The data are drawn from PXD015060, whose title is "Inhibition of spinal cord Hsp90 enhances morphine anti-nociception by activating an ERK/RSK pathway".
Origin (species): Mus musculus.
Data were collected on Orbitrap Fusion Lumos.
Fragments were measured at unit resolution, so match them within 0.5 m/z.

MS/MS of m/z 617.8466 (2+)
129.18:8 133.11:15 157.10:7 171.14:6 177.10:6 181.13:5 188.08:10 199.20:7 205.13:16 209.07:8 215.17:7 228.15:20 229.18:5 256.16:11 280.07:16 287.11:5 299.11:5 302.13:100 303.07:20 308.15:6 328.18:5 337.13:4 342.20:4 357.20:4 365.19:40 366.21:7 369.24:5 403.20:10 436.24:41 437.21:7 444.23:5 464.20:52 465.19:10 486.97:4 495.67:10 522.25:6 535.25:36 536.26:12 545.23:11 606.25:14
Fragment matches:
205.13	y1 +W
302.13	y2 +P
403.20	y3 +T
209.07	b2 +(pyro)-QP
308.15	b3 +V
365.19	b4 +G
464.20	b5 +V
535.25	b6 +A
606.25	b7 +A
188.08	y1-NH3
181.13	a2
280.07	a3
337.13	a4
436.24	a5
366.21	b4 13C
465.19	b5 13C
536.26	b6 13C
Putative IDs:
1. (pyro)-QPVGVAAIITPW, 99%
Elemental formula: C60H91N13O15
Bond coverage: 9 of 11
Species: Mus musculus
Precursor neutral mass: 1233.679 Da